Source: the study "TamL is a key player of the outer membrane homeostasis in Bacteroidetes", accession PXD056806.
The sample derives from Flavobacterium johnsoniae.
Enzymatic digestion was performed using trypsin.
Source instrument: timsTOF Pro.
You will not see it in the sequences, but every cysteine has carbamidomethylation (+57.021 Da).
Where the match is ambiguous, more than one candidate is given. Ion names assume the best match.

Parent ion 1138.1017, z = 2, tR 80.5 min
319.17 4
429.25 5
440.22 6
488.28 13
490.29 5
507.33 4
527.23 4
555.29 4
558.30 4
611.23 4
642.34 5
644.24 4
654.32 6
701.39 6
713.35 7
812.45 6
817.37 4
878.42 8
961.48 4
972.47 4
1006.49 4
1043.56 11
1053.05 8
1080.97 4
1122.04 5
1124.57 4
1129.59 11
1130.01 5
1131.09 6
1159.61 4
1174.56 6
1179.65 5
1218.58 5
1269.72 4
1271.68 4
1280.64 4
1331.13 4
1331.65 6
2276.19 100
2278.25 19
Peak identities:
488.28	y5
701.39	y7 +NV
1043.56	y10 +DNI
1269.72	y12 +LI
1053.05	y20++
878.42	b9
1006.49	b10 +Q
713.35	b8-H2O
1129.59	parent-NH3++
Leading candidate: VAGVTESSFQLIDNINVGGQVK
Chance of being right: 90%
Formula: C99H163N27O34
Monoisotopic mass: 2274.1856 Da
Intensity explained: 22%
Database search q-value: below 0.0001
Protein match: Lipocalin-like domain-containing protein (SAMN05444388_103242, A0A1M5KWN4)
Taxon: Flavobacterium johnsoniae
Precursor neutral mass: 2274.189 Da